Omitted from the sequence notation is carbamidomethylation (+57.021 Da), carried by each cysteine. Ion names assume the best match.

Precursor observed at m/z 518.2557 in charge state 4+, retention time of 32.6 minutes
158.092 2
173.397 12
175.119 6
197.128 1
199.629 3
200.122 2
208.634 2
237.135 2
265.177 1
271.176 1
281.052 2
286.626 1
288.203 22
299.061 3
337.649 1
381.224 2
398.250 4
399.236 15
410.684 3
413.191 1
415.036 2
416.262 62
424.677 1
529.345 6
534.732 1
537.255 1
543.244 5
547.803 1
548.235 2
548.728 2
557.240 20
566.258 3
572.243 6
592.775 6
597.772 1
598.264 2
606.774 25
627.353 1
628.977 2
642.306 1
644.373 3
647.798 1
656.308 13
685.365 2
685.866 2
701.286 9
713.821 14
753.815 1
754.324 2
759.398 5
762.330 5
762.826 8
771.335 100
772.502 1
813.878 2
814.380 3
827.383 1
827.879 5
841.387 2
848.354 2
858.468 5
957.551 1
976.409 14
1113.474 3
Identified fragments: 175.119 is y1 +R; 288.203 is y2 +L; 416.262 is y3 +Q; 208.634 is y3^2+; 529.345 is y4 +I; 265.177 is y4^2+; 644.373 is y5 +D; 759.398 is y6 +D; 858.468 is y7 +V; 547.803 is y9^2+ +HV; 685.365 is y11^2+ +FQ; 628.977 is y15^3+; 572.243 is b5; 286.626 is b5^2+; 701.286 is b6 +E; 848.354 is b7 +F; 424.677 is b7^2+; 976.409 is b8 +Q; 1113.474 is b9 +H; 557.240 is b9^2+; 606.774 is b10^2+ +V; 656.308 is b11^2+ +V; 713.821 is b12^2+ +D; 771.335 is b13^2+ +D; 827.879 is b14^2+ +I; 271.176 is y2-NH3; 398.250 is y3-H2O; 399.236 is y3-NH3; 200.122 is y3-NH3^2+; 548.235 is b9-H2O^2+; 548.728 is b9-NH3^2+; 597.772 is b10-H2O^2+; 598.264 is b10-NH3^2+; 647.798 is b11-NH3^2+; 762.330 is b13-H2O^2+; 762.826 is b13-NH3^2+; 158.092 is a2; 237.135 is HV internal; 413.191 is FQH internal; 685.866 is y11^2+ isotope
Proposed peptide: GQRDDEFQHVVDDIQLR - very strong, 99%
Modifications: none; Bond coverage: 13 of 16; Protein: HTH-type transcriptional regulator EthR (ethR, A0A0D8FSX9); Species: Ferrimicrobium acidiphilum; Order not fixed by the main ion series: G1-Q2, R3-D5

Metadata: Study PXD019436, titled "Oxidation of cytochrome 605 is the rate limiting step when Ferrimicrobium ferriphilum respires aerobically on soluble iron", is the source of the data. The sample analysed here came from Ferrimicrobium acidiphilum DSM 19497. Sample conditions: run type: fraction series; strain: DSM 19497; material: cells; fraction: basic reverse phase fraction 06. The proteins were cleaved with trypsin. Fragmentation: HCD; instrument: Orbitrap Fusion.